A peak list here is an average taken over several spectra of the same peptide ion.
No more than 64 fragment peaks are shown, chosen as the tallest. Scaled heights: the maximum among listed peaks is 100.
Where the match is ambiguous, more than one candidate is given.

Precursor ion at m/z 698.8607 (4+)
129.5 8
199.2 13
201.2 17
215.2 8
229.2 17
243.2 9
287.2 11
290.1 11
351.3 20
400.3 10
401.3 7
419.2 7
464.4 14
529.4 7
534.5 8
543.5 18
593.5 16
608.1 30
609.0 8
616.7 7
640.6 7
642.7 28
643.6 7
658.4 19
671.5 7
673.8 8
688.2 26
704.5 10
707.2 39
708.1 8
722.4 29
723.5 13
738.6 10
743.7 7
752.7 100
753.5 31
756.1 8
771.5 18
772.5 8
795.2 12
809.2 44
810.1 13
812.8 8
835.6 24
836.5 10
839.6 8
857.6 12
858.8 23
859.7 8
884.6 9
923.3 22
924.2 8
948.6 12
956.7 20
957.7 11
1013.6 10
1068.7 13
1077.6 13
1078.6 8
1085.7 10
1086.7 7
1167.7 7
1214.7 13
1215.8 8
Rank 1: AVLHIHSVVEEC[+57.0215]EIVELIEEIGM[+15.9949]K [99%]
Chemical formula: C122H202N30O40S2
Interpreted peaks:
m/z 351.3: y_3
m/z 464.4: y_4
m/z 534.5: b_5
m/z 543.5: b_10²⁺
m/z 593.5: y_5
m/z 608.1: b_11²⁺
m/z 671.5: b_6
m/z 688.2: b_12²⁺
m/z 704.5: y_6-H2O
m/z 722.4: y_6
m/z 723.5: y_6 M+1
m/z 743.7: b_13-H2O²⁺
m/z 752.7: b_13²⁺
m/z 809.2: b_14²⁺
m/z 835.6: y_7
m/z 836.5: y_7 M+1
m/z 839.6: b_8-H2O
m/z 857.6: b_8
m/z 858.8: b_15²⁺
m/z 923.3: b_16²⁺
m/z 948.6: y_8
m/z 956.7: b_9
m/z 957.7: b_9 M+1
m/z 1077.6: y_9
m/z 1078.6: y_9 M+1
m/z 1085.7: b_10
m/z 1086.7: b_10 M+1
m/z 1214.7: b_11
m/z 1215.8: b_11 M+1

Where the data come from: The biological source of the sample is Zea mays. Fragment ions were generated by HCD. Low-resolution MS/MS; allow 0.5 m/z on fragment masses.